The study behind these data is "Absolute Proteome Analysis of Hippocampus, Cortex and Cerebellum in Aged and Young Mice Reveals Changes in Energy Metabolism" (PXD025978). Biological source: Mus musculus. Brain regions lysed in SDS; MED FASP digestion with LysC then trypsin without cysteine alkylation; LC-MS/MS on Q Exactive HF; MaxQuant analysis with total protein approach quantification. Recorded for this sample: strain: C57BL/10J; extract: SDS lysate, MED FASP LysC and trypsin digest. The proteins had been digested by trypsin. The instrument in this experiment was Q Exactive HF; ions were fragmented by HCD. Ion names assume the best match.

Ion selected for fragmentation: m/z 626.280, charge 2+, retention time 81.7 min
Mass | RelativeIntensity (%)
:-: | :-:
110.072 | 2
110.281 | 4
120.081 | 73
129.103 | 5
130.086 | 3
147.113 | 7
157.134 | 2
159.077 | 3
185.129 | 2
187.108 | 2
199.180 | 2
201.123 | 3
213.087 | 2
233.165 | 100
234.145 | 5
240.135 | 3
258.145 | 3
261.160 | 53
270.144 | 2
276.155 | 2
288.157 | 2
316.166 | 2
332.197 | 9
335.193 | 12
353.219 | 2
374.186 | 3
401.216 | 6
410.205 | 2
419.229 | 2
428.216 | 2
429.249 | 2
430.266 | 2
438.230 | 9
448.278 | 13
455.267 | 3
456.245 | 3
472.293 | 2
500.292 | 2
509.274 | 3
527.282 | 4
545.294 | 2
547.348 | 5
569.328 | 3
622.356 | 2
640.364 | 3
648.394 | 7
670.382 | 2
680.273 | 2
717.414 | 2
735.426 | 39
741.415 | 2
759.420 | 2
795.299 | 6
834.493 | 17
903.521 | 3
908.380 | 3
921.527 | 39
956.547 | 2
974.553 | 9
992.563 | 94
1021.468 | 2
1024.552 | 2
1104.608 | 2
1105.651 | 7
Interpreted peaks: 129.103: y1-H2O, 130.086: y1-NH3, 147.113: y1, 213.087: b2-H2O, 258.145: y2-H2O, 276.155: y2, 680.273: y5, 795.299: y6, 908.380: y7, 1021.468: y8
Peptide call: ETLIDWCDEK
Estimated probability: 90%
Mods: none
Matched intensity: 6%
Probable co-eluting peptide: FLASVSTVLTSK/2 at m/z 626.86, with 234.145: y2, 261.160: b2, 332.197: b3, 335.193: y3, 419.229: b4, 448.278: y4, 547.348: y5, 648.394: y6, 735.426: y7, 834.493: y8, 921.527: y9, 992.563: y10, 1105.651: y11